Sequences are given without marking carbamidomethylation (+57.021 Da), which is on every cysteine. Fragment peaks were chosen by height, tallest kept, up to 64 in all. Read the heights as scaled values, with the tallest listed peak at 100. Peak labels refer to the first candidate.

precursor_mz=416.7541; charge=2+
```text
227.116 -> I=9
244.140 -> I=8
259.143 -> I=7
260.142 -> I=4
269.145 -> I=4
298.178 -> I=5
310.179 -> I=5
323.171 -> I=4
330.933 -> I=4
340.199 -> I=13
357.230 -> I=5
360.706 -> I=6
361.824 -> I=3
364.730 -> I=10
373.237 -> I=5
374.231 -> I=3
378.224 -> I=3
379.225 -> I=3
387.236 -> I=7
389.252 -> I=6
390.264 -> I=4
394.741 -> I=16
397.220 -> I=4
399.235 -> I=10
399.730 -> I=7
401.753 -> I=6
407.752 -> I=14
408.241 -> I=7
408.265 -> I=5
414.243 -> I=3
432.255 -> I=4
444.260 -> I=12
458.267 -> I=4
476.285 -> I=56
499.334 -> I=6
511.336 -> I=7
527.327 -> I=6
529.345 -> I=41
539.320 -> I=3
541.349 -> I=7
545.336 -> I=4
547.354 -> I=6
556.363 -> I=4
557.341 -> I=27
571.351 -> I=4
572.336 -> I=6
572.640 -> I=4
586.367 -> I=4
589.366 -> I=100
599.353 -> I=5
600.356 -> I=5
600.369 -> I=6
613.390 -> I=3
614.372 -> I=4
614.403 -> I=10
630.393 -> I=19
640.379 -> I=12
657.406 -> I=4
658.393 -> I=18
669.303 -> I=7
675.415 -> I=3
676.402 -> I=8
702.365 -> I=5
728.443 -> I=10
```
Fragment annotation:
389.252: y3+ +ITR
476.285: y4+ +S
589.366: y5+ +L
373.237: y6++ +R
244.140: b2+ +SR
357.230: b3+ +L
444.260: b4+ +S
557.341: b5+ +I
658.393: b6+ +T
259.143: y2-NH3+
458.267: y4-H2O+
571.351: y5-H2O+
572.336: y5-NH3+
728.443: y6-NH3+
364.730: y6-NH3++
227.116: b2-NH3+
340.199: b3-NH3+
539.320: b5-H2O+
640.379: b6-H2O+
529.345: a5+
630.393: a6+
407.752: precursor-H2O++
408.241: precursor-NH3++
Candidates, best first:
1) SRLSITR (prob. 0.50)
2) SRISITR (prob. 0.50)
These differ only by I and L, which have the same mass.
Neutral mass: 831.494 Da

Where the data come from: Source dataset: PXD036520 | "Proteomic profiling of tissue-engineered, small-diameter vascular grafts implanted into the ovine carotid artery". The biological source of the sample is Ovis aries. The digest was prepared with trypsin. These spectra were measured on timsTOF Pro.